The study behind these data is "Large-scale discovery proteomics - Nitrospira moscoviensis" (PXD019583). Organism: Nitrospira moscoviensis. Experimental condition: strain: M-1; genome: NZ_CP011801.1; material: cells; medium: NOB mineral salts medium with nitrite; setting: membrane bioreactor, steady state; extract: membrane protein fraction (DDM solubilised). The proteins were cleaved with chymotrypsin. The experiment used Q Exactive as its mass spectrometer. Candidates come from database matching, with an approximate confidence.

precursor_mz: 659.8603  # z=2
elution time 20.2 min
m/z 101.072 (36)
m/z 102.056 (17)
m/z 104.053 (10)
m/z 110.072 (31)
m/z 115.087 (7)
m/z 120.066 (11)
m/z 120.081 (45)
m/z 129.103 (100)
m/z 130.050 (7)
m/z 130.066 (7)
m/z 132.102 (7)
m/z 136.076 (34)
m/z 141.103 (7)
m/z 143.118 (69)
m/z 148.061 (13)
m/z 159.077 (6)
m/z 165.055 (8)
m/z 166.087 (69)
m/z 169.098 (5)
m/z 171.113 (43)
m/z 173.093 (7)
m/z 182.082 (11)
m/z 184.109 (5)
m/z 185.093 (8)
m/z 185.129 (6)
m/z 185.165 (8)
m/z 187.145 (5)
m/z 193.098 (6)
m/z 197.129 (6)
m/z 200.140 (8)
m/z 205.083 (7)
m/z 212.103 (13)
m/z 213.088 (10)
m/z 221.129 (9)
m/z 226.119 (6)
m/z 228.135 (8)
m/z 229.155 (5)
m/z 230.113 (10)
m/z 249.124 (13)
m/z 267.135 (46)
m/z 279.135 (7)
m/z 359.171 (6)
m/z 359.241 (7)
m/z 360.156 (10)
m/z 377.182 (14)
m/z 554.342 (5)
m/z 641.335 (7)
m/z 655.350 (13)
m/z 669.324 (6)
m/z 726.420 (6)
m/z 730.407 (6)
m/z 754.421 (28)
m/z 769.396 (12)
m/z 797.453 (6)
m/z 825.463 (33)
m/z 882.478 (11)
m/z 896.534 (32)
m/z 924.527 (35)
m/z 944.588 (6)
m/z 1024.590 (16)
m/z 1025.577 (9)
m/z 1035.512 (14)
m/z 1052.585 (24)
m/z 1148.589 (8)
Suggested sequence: AVIGGRAEAVQTF
Match probability: 0.99
Also possible: n/a
Theoretical neutral mass: 1317.7041 Da
Precursor error: +1.5 ppm
Matched intensity: 54%
Cleavages seen: 7 of 12
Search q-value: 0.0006
Precursor neutral mass: 1317.706 Da
Fragment ions: 166.087 (y(1)) | 143.118 (a(2)) | 267.135 (y(2)) | 120.081 (imm F) | 171.113 (b(2)) | 101.072 (imm Q) | 924.527 (b(10)) | 825.463 (b(9)) | 896.534 (a(10)) | 754.421 (b(8)) | 1052.585 (b(11)) | 102.056 (imm E) | 1024.590 (a(11)) | 377.182 (y(3)-H2O) | 249.124 (y(2)-H2O) | 212.103 (internal QT-H2O) | 230.113 (internal QT) | 228.135 (internal VQ) | 200.140 (internal VQ-CO) | 554.342 (b(6))